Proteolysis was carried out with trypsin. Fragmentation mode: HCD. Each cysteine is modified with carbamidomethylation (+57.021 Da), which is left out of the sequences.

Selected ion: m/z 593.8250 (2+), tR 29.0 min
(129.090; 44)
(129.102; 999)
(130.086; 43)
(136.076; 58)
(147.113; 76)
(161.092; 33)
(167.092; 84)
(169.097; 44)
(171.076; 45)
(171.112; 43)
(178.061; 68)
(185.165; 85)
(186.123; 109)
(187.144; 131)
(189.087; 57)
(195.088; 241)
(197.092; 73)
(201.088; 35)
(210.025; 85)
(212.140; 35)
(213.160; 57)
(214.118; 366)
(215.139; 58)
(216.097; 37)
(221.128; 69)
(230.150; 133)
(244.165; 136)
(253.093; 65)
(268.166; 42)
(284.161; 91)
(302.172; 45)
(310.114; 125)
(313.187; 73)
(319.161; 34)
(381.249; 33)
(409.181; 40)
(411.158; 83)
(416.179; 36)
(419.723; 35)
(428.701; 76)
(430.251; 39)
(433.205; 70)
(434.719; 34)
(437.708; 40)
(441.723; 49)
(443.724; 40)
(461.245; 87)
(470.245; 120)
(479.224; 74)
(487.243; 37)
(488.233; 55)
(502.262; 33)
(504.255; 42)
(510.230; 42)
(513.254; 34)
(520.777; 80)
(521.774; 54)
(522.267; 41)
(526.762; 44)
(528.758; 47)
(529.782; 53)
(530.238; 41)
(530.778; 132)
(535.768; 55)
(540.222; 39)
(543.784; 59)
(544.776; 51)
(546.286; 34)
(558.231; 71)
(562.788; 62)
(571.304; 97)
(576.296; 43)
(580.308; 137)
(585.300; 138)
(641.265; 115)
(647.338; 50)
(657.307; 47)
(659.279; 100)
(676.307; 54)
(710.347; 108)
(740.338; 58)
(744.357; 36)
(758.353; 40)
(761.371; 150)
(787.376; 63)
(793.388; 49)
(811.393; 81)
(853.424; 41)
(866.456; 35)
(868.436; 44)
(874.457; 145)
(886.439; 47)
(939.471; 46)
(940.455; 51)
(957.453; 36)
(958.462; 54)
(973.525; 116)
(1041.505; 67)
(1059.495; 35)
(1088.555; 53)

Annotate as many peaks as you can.
y_1+ (147.113), y_3+ (319.161), y_4+ (433.205), y_5+ (546.286), y_6+ (647.338), y_7+ (761.371), y_8+ (874.457), y_9+ (973.525), b_2+ (214.118), b_3+ (313.187), y_1-H2O+ (129.102), y_1-NH3+ (130.086), y_4-NH3+ (416.179), y_7-NH3+ (744.357), y_10-NH3++ (535.768), b_2-NH3+ (197.092), a_2+ (186.123)

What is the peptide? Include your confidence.
VNVLNTLNGDK
Conf.: high, 99%

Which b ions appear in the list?
b2 and b3.

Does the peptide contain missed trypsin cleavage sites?
It has none.

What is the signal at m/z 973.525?
m/z 973.525 is y_9+: the last 9 residues (VLNTLNGDK), charge 1+.

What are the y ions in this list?
y1, y3, y4, y5, y6, y7, y8 and y9.